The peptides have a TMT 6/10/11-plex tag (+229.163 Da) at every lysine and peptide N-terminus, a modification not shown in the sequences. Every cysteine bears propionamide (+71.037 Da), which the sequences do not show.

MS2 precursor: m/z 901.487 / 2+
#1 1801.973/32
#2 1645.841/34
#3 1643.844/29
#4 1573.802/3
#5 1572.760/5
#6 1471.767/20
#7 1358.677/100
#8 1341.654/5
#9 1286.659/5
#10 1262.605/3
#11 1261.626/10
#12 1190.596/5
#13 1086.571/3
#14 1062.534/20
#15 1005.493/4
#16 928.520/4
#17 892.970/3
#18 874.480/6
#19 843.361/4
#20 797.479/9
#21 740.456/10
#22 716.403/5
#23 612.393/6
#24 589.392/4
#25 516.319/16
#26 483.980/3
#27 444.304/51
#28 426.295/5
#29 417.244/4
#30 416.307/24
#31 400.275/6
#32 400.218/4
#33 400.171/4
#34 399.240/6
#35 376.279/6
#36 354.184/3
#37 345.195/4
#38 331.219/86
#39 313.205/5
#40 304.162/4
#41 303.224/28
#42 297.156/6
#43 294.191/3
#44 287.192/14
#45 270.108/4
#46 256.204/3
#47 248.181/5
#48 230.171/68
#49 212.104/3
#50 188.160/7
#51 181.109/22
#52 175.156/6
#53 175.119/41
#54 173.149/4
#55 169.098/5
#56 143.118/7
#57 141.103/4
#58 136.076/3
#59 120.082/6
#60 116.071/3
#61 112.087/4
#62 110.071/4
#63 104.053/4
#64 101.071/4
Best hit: TLPAQGMGTAEVLER (99%)
Mods: only the fixed ones | Matched intensity: 75% | Bonds covered: 12 of 14 | Observed mass: 1800.959 Da | Residues the ladder does not order: G8-T9, A10-E11
Peak identities: 175.119 = y_1 | 304.162 = y_2 | 417.244 = y_3 | 516.319 = y_4 | 716.403 = y_6 | 874.480 = y_8 | 1005.493 = y_9 | 1062.534 = y_10 | 1190.596 = y_11 | 1261.626 = y_12 | 1358.677 = y_13 | 1471.767 = y_14 | 331.219 = b_1 | 444.304 = b_2 | 612.393 = b_4 | 740.456 = b_5 | 797.479 = b_6 | 928.520 = b_7 | 1086.571 = b_9 | 1286.659 = b_11 | 399.240 = y_3-H2O | 400.218 = y_3-NH3 | 1341.654 = y_13-NH3 | 426.295 = b_2-H2O | 303.224 = a_1 | 416.307 = a_2 | 892.970 = p-NH3 2+ | 1801.973 = p | 141.103 = int(PA-CO) | 169.098 = int(PA) | 297.156 = int(PAQ) | 101.071 = Q immonium | 104.053 = M immonium | 112.087 = R-NH3 immonium | 230.171 = tag ion

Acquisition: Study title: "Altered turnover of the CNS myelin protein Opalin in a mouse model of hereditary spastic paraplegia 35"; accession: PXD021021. The biological material was derived from Mus musculus. Sample conditions: material: brain myelin; mixed conditions: wild type and FA2H knockout at 6, 13 and 17 months. Digestion enzyme: trypsin. Acquired on LTQ Orbitrap Velos. The software merged each recognised isotope cluster into one peak at charge 1.